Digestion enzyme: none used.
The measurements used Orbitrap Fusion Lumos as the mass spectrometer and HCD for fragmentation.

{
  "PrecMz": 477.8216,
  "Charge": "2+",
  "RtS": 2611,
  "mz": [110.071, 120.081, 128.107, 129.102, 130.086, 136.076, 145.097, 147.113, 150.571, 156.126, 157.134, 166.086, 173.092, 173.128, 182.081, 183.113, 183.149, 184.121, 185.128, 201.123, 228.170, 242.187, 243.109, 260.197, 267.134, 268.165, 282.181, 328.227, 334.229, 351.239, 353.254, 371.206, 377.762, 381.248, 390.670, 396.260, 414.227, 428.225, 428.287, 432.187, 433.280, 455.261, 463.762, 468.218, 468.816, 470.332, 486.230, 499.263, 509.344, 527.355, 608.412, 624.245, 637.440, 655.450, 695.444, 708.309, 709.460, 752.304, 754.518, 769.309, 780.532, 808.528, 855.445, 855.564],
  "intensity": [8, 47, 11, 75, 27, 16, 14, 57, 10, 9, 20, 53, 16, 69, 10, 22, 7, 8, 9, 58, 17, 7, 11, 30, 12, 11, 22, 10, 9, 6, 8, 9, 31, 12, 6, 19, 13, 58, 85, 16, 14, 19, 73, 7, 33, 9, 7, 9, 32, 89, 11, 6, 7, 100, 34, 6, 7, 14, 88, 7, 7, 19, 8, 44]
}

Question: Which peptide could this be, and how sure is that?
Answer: VTVKGPILK
ID confidence: secure

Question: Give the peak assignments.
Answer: 129.102 is y1-H2O+; 130.086 is y1-NH3+; 147.113 is y1+; 173.128 is a2+; 183.113 is b2-H2O+; 201.123 is b2+; 228.170 is int VK; 242.187 is y2-H2O+; 260.197 is y2+; 268.165 is int GPI; 282.181 is b3-H2O+; 328.227 is y6++; 377.762 is y7++; 381.248 is int GPIL; 396.260 is int KGPI; 428.287 is b4+; 468.816 is precursor-H2O++; 470.332 is y4+; 527.355 is y5+; 655.450 is y6+; 695.444 is b7+; 754.518 is y7+; 780.532 is a8+; 808.528 is b8+; 855.564 is y8+

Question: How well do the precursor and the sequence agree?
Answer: Using the theoretical m/z of 477.8210, one obtains an error of +1.4 ppm.

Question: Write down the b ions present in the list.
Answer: b2, b4, b7 and b8.

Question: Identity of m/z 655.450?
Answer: The peak at m/z 655.450 is the ion y6+, which here means the last 6 residues (KGPILK), charge 1+.

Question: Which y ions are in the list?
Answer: y1, y2, y4, y5, y6, y7 and y8.